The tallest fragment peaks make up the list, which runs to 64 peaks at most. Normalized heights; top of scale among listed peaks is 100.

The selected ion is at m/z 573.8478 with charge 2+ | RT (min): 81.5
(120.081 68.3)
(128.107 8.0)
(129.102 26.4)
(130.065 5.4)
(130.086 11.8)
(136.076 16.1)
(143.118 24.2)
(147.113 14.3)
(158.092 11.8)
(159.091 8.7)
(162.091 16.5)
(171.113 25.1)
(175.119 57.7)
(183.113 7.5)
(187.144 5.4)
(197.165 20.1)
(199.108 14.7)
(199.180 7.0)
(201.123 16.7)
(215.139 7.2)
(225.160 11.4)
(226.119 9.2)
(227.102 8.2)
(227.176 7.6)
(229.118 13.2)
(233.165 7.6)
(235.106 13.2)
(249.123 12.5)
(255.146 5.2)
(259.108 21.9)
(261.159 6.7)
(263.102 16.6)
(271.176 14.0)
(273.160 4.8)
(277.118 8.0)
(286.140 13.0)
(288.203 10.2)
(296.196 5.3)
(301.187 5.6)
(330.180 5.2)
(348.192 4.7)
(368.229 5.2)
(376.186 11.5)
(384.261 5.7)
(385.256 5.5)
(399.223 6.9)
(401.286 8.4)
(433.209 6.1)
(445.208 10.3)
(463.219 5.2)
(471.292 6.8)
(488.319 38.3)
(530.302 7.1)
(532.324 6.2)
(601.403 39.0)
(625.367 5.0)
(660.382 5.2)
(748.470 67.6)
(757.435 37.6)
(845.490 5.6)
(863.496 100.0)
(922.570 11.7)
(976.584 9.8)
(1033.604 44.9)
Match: LGIDFLSLLR (99%)
Mods: none; Precursor mass error: +0.2 ppm; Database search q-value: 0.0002; Source protein: Endonuclease MutS2 (mutS2, Q73MQ8); Location: 49-58; Taxon: Treponema denticola; Measured neutral mass: 1145.681 Da
Matched peaks: 120.081 [imm(F)], 143.118 [a2], 158.092 [y1-NH3], 171.113 [b2], 175.119 [y1], 183.113 [int LS-H2O], 199.180 [int LL-CO], 201.123 [int LS], 227.176 [int LL], 229.118 [int ID], 233.165 [int FL-CO], 235.106 [int DF-CO], 261.159 [int FL], 263.102 [int DF], 271.176 [y2-NH3], 286.140 [int GID], 288.203 [y2], 330.180 [int FLS-H2O], 348.192 [int FLS], 376.186 [int IDF], 384.261 [y3-NH3], 399.223 [b4], 401.286 [y3], 433.209 [int GIDF], 463.219 [int DFLS], 471.292 [y4-NH3], 488.319 [y4], 601.403 [y5], 748.470 [y6], 845.490 [y7-H2O], 863.496 [y7], 976.584 [y8], 1033.604 [y9]

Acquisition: The sample originates from Treponema denticola ATCC 35405. Conditions of this sample: strain: ATCC 35405. Peptides were produced with trypsin as the protease. The experiment used Q Exactive as its mass spectrometer.